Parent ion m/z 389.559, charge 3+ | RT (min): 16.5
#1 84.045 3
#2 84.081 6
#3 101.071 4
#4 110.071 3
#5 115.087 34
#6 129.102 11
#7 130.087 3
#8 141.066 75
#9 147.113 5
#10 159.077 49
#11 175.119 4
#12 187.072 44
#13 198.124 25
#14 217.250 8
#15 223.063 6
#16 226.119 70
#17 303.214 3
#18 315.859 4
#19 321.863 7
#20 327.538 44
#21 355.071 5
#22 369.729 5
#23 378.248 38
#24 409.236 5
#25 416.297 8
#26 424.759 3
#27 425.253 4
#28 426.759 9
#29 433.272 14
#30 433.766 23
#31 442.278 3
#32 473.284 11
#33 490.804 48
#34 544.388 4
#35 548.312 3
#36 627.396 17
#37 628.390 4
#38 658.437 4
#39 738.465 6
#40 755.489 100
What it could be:
#1 ADPQPNKIRK, 99%
Formula: C50H87N17O15; Monoisotopic mass: 1165.6568 Da; Explained intensity: 70%; Backbone bonds with an ion: 9 of 9; Protein: E3 ubiquitin-protein ligase MYCBP2 (Mycbp2, Q7TPH6); Position in protein: 2456-2465
Peaks accounted for: {"755.49": "y6", "226.12": "internal PQ", "159.08": "a2", "490.80": "y8++", "327.54": "y8+++", "187.07": "b2", "378.25": "y6++", "198.12": "internal PQ-CO", "433.77": "y7-NH3++", "129.10": "y1-H2O", "416.30": "y3", "738.47": "y6-NH3", "84.08": "imm. K-NH3", "147.11": "y1", "101.07": "imm. Q", "658.44": "y5", "544.39": "y4", "303.21": "y2", "548.31": "y9++", "130.09": "y1-NH3", "442.28": "y7++", "84.05": "imm. Q-NH3"}

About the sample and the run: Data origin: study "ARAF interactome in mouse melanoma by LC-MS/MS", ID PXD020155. organism=Mus musculus. The study asks which proteins bind ARAF in NRAS-mutated mouse melanoma cells. Endogenous ARAF was immunoprecipitated from ARAF-only cells (BRAF and CRAF double knockout, 5 replicates) and from control cells with shRNA knockdown of ARAF (4 replicates). The immune complexes were compared by label-free quantitative LC-MS/MS. Sample details: strain: NRAS-mutated mouse melanoma cells; material: cultured melanoma cells; medium: HAM F-12 with 10% fetal bovine serum; extract: anti-ARAF immunoprecipitation, on-bead tryptic digest. The protein sample was treated with trypsin for digestion. MS2 spectra: HCD, acquired on Q Exactive HF-X.